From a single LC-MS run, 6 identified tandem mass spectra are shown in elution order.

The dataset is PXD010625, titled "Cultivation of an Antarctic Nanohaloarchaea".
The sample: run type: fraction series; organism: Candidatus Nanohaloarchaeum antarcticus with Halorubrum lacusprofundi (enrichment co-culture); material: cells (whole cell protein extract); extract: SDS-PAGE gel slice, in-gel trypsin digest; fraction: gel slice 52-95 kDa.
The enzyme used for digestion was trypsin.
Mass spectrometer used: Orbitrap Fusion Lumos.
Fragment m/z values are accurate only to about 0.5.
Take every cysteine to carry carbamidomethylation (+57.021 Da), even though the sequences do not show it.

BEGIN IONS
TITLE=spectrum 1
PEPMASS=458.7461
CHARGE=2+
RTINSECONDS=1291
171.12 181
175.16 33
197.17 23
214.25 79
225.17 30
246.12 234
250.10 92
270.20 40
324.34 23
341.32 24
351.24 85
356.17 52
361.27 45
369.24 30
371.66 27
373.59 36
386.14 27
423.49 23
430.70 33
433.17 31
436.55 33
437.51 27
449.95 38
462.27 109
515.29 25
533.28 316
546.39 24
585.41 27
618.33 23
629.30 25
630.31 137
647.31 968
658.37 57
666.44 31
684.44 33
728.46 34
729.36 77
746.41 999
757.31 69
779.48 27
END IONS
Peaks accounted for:
175.16  y1
246.12  y2
361.27  y3
462.27  y4
533.28  y5
647.31  y6
746.41  y7
171.12  b2
270.20  b3
515.29  y5-H2O
629.30  y6-H2O
630.31  y6-NH3
728.46  y7-H2O
729.36  y7-NH3
Possible identities:
* AVVNATDAR: 0.99
Matched intensity: 76%
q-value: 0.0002
Measured neutral mass: 915.478 Da
Residues the ladder does not order: A1-V2

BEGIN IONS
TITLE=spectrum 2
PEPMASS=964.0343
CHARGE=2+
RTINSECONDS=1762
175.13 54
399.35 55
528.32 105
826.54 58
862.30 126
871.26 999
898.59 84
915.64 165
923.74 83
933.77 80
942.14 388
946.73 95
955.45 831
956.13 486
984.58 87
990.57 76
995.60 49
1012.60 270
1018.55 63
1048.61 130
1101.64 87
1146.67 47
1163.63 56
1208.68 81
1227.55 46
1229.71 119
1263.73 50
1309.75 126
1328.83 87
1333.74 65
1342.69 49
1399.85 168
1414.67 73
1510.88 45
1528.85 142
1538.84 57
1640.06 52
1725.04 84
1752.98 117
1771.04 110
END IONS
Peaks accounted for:
175.13  y1
915.64  y9
1101.64  y11
1229.71  y12
1328.83  y13
1399.85  y14
1528.85  y15
1771.04  y17
399.35  b3
528.32  b4
826.54  b7
1012.60  b9
1208.68  b11
1309.75  b12
1538.84  b15
1752.98  b17
898.59  y9-NH3
995.60  b9-NH3
984.58  a9
1725.04  a17
955.45  prec-H2O²⁺
Possible identities:
* RLEEAVQSVPVTTGATLR: 0.99
Matched intensity: 49%
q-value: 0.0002
Measured neutral mass: 1926.054 Da
Residues the ladder does not order: L2-E3, S8-V9, P10-V11, T13-A15, T16-L17

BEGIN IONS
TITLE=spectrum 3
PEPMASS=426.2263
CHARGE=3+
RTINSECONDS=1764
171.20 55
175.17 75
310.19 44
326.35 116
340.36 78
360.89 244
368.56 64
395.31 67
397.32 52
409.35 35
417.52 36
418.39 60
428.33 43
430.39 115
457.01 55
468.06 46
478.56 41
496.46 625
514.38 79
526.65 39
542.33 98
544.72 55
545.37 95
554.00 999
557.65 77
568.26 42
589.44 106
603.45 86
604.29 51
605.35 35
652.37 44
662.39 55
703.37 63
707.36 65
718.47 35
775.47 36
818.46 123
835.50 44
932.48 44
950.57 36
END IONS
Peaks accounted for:
175.17  y1
360.89  y5²⁺
835.50  y6
418.39  y6²⁺
468.06  y7²⁺
496.46  y8²⁺
554.00  y9²⁺
603.45  y10²⁺
171.20  b2
818.46  y6-NH3
Possible identities:
* AVDGVDFEIRR: 0.99
Matched intensity: 57%
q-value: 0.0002
Measured neutral mass: 1275.657 Da
Residues the ladder does not order: F7-R10

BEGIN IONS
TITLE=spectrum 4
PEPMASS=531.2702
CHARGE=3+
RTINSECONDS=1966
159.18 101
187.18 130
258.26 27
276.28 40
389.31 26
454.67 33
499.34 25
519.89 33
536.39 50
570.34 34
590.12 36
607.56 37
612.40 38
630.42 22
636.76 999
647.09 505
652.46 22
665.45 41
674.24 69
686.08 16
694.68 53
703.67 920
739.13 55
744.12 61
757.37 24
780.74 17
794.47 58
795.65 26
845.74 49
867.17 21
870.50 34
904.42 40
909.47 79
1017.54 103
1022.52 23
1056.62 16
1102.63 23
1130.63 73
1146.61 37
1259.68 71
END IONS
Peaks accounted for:
276.28  y2
389.31  y3
536.39  y4
794.47  y6
1022.52  y8
590.12  y9²⁺
647.09  y10²⁺
703.67  y11²⁺
739.13  y12²⁺
187.18  b2
570.34  b5
1056.62  b9
258.26  y2-H2O
519.89  b9-H2O²⁺
159.18  a2
795.65  y6 13C
Possible identities:
* DALNRIDEEFIEK: 0.99
Matched intensity: 51%
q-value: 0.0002
Measured neutral mass: 1590.789 Da
Residues the ladder does not order: I6-D7, E12-K13

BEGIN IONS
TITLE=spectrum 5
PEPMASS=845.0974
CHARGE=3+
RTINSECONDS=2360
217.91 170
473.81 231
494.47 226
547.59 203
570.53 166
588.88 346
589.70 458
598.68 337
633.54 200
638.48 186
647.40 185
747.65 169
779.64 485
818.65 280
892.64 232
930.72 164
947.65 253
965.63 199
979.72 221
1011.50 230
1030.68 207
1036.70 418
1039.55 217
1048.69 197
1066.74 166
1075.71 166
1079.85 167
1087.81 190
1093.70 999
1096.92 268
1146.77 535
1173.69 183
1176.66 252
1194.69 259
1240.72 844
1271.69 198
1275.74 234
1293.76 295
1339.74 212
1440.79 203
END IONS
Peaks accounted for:
494.47  y4
779.64  y7
892.64  y8
979.72  y9
1036.70  y10
1240.72  y12
1339.74  y13
473.81  b8²⁺
1194.69  b10
1293.76  b11
647.40  b11²⁺
1176.66  b10-H2O
547.59  y11²⁺ or b9²⁺
1075.71  b9-H2O or y11-H2O
1093.70  y11 or b9
1440.79  y14 or b12
Possible identities:
* KTFVFAHDFTVFGGSLGEVFAEK: 0.90
Matched intensity: 49%
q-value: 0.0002
Measured neutral mass: 2532.270 Da
Residues the ladder does not order: K1-D8, F9-T10, F12-G13, G17-V19, F20-K23

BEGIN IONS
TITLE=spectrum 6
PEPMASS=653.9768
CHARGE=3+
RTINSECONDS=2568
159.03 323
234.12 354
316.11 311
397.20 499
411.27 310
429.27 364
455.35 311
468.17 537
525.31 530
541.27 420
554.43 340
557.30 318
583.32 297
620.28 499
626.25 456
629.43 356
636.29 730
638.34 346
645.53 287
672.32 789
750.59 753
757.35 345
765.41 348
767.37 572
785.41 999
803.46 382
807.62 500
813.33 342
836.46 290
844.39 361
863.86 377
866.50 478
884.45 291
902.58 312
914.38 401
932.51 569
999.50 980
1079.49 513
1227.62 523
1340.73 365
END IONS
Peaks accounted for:
234.12  y2
620.28  y5
672.32  b7
785.41  b8
884.45  b9
999.50  b10
1227.62  b12
1340.73  b13
863.86  b16²⁺
397.20  b4-H2O
525.31  b6-H2O
767.37  b8-H2O
Possible identities:
* EGLDAGEIVDVELWEASQ: 0.90
Matched intensity: 37%
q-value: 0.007
Measured neutral mass: 1958.909 Da
Residues the ladder does not order: E1-E7, V11-E12, W14-A16, S17-Q18